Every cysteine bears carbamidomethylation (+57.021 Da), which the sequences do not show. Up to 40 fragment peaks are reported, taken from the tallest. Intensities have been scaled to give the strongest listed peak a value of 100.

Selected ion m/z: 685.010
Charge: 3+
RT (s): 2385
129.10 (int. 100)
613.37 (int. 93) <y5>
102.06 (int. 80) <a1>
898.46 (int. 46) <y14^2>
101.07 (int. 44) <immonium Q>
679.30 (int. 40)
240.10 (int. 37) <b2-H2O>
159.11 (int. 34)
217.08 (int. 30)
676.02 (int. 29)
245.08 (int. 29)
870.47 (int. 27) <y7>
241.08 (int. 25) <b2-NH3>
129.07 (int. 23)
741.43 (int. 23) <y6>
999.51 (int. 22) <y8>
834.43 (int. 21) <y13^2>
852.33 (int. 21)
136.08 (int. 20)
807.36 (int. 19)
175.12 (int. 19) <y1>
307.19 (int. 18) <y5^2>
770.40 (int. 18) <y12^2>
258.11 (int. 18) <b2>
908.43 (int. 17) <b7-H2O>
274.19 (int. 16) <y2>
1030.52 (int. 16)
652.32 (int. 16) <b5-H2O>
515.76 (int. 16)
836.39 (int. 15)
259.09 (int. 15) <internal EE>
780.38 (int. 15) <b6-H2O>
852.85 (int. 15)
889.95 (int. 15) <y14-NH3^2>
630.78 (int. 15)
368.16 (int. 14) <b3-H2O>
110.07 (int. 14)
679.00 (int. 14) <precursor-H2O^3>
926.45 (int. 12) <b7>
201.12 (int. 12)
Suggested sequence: EQQQRQQQEEQPLEVR
Posterior probability: 99%
Modified residues: none
Molecular formula: C83H137N29O32
Calculated monoisotopic mass: 2051.9984 Da
Bond coverage: 10 of 15
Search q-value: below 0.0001
Precursor neutral mass: 2052.008 Da
Residues the ladder does not order: E1-Q2, R5-Q7, P12-E14

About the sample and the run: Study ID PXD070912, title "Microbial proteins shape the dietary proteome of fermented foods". Experimental condition: material: tempeh; extract: SDS lysate, S-Trap tryptic peptides. Enzyme: trypsin. Spectra were acquired by HCD fragmentation; the instrument was Orbitrap Exploris 480.